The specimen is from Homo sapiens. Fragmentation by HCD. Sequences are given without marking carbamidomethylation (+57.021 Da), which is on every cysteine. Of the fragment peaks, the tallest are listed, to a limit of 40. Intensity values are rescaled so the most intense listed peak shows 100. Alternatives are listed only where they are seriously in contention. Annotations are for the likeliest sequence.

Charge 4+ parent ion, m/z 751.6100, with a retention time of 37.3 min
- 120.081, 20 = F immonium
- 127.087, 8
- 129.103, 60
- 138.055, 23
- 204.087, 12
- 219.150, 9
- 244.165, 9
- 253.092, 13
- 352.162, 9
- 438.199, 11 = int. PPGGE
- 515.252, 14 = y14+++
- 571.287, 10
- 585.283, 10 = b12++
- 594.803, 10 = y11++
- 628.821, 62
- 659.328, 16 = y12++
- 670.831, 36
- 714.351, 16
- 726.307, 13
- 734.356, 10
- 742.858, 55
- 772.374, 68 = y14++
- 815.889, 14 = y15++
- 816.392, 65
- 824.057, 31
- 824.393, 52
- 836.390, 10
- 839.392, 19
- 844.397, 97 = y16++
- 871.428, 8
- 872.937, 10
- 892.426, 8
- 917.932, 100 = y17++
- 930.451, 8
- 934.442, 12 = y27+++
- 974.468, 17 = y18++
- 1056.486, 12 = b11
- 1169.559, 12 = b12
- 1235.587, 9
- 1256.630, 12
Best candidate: AMKPPGGESSNLFGSPEEATPSSRPN(+0.98)RMA
Confidence: 0.90
Alternatives: nothing close
PTMs: deamidation on N26
Chemical formula: C125H199N37O45S2
Theoretical neutral mass: 3002.3862 Da
Precursor error: +8.2 ppm
Explained intensity: 42%
Protein match: Jupiter microtubule associated homolog 2 (JPT2, Q9H910)
Position in protein: 16-44
Species: Homo sapiens
Order taken from the database: A1-M2, K3-N11, P16-E17, A19-A29